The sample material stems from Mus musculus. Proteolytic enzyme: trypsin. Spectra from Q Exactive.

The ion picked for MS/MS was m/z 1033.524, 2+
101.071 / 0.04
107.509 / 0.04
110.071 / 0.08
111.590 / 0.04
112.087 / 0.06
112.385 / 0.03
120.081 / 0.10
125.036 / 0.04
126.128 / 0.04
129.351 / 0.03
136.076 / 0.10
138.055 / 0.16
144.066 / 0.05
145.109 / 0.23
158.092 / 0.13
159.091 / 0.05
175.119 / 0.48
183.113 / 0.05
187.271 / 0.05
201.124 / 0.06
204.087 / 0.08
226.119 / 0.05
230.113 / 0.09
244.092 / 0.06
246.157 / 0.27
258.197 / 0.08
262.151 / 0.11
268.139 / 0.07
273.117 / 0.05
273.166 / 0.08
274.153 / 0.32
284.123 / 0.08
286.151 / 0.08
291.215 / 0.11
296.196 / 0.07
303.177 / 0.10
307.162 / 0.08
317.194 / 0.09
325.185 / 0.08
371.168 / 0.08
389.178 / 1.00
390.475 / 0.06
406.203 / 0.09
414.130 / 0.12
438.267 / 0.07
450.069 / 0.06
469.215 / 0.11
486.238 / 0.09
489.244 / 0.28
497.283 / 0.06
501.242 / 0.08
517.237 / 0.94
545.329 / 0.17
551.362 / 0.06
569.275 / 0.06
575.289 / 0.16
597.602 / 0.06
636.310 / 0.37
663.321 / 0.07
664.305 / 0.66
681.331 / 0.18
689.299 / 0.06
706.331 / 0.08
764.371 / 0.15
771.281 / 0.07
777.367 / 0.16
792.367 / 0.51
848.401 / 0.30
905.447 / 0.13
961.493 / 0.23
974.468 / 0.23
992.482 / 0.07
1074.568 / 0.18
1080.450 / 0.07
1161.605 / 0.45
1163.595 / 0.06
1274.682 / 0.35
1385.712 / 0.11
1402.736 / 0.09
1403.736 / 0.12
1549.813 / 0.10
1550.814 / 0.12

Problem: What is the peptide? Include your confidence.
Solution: [iTRAQ4plex]-EDQFQLSLLAAMGNTQR
Probability correct: 0.99

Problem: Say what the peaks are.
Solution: Imm-Q = 101.071, Imm-R-17 = 112.087, Imm-F = 120.081, tag ion = 145.109, y1-17 = 158.092, y1 = 175.119, int(LS-18) = 183.113, int(LS) = 201.124, int(TQ) = 230.113, int(DQ) = 244.092, a1 = 246.157, int(GNT) = 273.117, b1 = 274.153, y2-17 = 286.151, y2 = 303.177, b2-18 = 371.168, b2 = 389.178, a3 = 489.244, y4-17 = 501.242, b3 = 517.237, y5 = 575.289, a4 = 636.310, b4 = 664.305, y6-17 = 689.299, y6 = 706.331, a5 = 764.371, y7 = 777.367, b5 = 792.367, y8 = 848.401, b6 = 905.447, y9 = 961.493, b7-18 = 974.468, b7 = 992.482, y10 = 1074.568, y11 = 1161.605, y12 = 1274.682, y13-17 = 1385.712, y13 = 1402.736, y13 iso1 = 1403.736, y14 = 1549.813, y14 iso1 = 1550.814

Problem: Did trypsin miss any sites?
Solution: There are none.

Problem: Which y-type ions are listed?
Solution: y1, y2, y5, y6, y7, y8, y9, y10, y11, y12, y13 and y14.